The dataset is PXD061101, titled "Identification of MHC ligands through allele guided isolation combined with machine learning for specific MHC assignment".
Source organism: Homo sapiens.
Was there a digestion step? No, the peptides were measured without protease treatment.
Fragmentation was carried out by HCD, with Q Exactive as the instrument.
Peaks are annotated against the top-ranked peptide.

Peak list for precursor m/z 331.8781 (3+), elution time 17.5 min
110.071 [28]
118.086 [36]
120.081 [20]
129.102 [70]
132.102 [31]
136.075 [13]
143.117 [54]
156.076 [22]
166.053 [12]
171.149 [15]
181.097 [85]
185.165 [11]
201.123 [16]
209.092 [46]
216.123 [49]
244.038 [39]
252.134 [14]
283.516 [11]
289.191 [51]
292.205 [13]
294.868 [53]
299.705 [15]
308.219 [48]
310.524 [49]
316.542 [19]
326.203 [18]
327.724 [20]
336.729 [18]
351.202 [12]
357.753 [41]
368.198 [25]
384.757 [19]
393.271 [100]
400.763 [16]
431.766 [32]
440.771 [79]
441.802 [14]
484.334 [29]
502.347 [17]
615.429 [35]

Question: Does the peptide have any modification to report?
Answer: Yes, list cyclisation to pyroglutamate on the N-terminus.

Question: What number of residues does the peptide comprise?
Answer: The peptide is 9 residues long.

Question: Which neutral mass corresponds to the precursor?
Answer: From (m/z − 1.00728) × 3 we get 992.612 Da.

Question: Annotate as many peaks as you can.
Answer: 132.10: y1 +L, 615.43: y5, 308.22: y5^2, 357.75: y6^2 +V, 393.27: y7^2 +A, 441.80: y8^2 +P, 294.87: y8^3, 209.09: b2 +[-17.0265]-QP, 431.77: b8^2, 299.71: y5-NH3^2, 384.76: y7-NH3^2, 181.10: a2, 252.13: a3, 326.20: p-NH3^3, 484.33: internal KRAK

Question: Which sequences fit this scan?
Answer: [-17.0265]-QPAVKRAKL 99%